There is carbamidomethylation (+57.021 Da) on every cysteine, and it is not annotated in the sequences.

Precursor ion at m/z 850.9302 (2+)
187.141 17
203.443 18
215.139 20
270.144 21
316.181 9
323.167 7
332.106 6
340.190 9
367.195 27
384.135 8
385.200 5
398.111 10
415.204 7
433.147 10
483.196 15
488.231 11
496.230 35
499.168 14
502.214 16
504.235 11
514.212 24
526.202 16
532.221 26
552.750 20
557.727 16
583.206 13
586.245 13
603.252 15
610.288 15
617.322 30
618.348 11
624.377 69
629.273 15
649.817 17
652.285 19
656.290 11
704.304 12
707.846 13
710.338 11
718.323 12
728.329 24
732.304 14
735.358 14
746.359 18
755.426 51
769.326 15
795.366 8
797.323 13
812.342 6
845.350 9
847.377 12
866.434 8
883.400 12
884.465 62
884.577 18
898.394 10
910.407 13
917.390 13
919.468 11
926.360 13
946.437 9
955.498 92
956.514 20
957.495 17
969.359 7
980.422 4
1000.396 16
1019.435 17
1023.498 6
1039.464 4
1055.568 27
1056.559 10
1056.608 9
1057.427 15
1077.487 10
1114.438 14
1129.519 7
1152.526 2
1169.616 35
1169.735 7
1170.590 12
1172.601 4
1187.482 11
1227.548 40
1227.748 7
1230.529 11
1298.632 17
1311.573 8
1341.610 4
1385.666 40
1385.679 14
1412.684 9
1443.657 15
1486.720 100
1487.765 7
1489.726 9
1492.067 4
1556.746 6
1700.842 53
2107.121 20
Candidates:
  TITSEDVAEMHNILK, 99%
Modifications: none | Chemical formula: C72H121N19O26S | Theoretical neutral mass: 1699.8451 Da | Precursor error: +0.4 ppm | Matched intensity: 39% | Cleavages seen: 8 of 14 | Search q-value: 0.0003 | Protein match: Phosphatidylinositol 5-phosphate 4-kinase type-2 alpha (Pip4k2a, O70172) | Organism: Mus musculus | Order not fixed by the main ion series: T1-I2, D6-V7, H11-K15
Peak assignments:
187.141,a(2)
215.139,b(2)
316.181,b(3)
496.230,int. MHNI
624.377,y(5)
629.273,b(6)-H2O
649.817,y(11) 2+
656.290,b(12)-NH3 2+
735.358,y(13)-NH3 2+
746.359,b(7)
755.426,y(6)
884.465,y(7)
946.437,b(9)
955.498,y(8)
1077.487,b(10)
1169.616,y(10)
1298.632,y(11)
1311.573,b(12)-NH3
1385.679,y(12)
1486.720,y(13)
1700.842,parent

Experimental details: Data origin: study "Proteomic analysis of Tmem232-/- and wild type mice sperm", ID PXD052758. organism=Mus musculus. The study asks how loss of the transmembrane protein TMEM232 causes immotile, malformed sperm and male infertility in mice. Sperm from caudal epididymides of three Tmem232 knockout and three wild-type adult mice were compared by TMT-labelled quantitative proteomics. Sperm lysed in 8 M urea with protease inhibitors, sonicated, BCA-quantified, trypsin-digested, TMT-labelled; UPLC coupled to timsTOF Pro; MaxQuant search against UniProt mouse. Digestion enzyme: trypsin. Which instrument? timsTOF Pro. Fragments with a clear isotope pattern were recalculated as singly charged ions.